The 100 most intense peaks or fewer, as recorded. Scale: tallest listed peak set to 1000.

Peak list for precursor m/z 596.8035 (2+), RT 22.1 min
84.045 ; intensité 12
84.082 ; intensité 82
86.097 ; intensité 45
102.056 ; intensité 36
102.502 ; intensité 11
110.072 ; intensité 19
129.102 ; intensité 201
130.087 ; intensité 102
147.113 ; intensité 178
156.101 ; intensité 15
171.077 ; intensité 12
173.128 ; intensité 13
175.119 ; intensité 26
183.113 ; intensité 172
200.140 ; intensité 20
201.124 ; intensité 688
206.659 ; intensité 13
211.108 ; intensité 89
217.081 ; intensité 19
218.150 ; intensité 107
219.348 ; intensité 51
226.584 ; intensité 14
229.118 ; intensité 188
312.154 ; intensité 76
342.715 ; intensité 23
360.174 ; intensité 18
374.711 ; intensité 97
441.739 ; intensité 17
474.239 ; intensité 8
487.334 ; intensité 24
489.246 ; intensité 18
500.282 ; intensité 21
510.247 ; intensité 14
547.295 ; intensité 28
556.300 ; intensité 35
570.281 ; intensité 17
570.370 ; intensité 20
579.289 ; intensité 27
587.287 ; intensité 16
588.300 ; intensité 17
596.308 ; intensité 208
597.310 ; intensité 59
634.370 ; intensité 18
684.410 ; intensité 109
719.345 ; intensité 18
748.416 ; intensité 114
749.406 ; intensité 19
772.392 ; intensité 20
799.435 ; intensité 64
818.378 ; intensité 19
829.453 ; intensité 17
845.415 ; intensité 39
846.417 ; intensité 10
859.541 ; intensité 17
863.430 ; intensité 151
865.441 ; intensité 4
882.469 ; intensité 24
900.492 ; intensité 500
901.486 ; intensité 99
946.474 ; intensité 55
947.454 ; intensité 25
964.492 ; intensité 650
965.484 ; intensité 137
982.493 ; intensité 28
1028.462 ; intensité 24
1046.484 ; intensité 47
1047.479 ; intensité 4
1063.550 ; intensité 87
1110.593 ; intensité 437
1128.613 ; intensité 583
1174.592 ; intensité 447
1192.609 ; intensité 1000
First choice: EVTDNM[Oxidation]RIAK
Probability correct: 0.99
Mods: oxidation on M6 | Elemental formula: C48H85N15O18S | Theoretical neutral mass: 1191.5918 Da | Share of listed intensity explained: 51% | Protein: Retinaldehyde dehydrogenase 3 (ALDH1A3, P47895)
Interpreted peaks:
ion	m/z
imm E-18	84.045
imm K-17	84.082
imm L/I	86.097
a1	102.056
y1-18	129.102
y1-17	130.087
y1	147.113
y2-18	200.140
a2	201.124
b2-18	211.108
y2	218.150
b2	229.118
b3-18	312.154
y6^2	374.711
y8-17^2	474.239
y4	487.334
y5-64	570.370
parent-17^2	588.300
y5	634.370
y6-64	684.410
y6	748.416
y7-18	845.415
y7-18 iso1	846.417
y7	863.430
y8-64	900.492
y8-18	946.474
y8-17	947.454
y8	964.492
b9-64	982.493
b9-18	1028.462
b9	1046.484
b9 iso1	1047.479
y9	1063.550

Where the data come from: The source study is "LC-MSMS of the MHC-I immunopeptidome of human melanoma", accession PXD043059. Sample organism: Homo sapiens. Conditions of this sample: extract: MHC class I immunoprecipitated peptides. Proteolytic digestion was not part of the sample preparation. Recorded on orbitrap.